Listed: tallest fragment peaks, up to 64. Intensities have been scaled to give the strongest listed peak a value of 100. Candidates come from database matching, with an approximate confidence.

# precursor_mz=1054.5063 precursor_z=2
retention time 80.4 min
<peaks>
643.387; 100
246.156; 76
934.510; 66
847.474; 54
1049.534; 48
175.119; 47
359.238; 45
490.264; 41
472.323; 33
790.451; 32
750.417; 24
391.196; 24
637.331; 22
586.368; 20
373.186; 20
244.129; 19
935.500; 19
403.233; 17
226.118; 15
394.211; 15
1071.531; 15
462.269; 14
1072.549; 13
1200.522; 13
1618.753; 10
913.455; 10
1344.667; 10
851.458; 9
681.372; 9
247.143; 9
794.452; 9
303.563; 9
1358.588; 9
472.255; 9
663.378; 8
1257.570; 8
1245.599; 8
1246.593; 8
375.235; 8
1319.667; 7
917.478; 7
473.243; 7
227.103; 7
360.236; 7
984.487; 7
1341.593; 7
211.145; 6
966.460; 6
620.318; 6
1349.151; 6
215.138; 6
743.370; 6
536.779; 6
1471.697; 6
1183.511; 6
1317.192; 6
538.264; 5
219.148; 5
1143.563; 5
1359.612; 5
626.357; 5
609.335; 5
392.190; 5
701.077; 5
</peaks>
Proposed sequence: DKFVFITGC[Trioxidation]DSGFGNLLAR - 90%
Modifications: trioxidation on C9 | Error: -3.0 ppm | Share of listed intensity explained: 77% | Backbone bonds with an ion: 17 of 18 | Stretches of unproven order: D1-K2
What each peak is:
643.387,y6
246.156,y2
934.510,y9
847.474,y8
1049.534,y10
175.119,y1
359.238,y3
490.264,b4
472.323,y4
790.451,y7
750.417,b6
391.196,b3
637.331,b5
586.368,y5
373.186,b3-H2O
244.129,b2
226.118,b2-H2O
394.211,internal-FVF
462.269,a4
1200.522,y11
1618.753,y15
851.458,b7
247.143,internal-FV
1358.588,y13
472.255,b4-H2O
917.478,y9-NH3
473.243,b4-NH3
227.103,b2-NH3
215.138,internal-IT
1471.697,y14
1183.511,y11-NH3
219.148,internal-FV-CO
626.357,y6-NH3
609.335,a5

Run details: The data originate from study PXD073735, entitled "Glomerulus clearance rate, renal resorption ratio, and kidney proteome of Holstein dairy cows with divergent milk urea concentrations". Origin (species): Bos taurus. Protease used: trypsin. Tandem mass spectra were obtained on Q Exactive HF.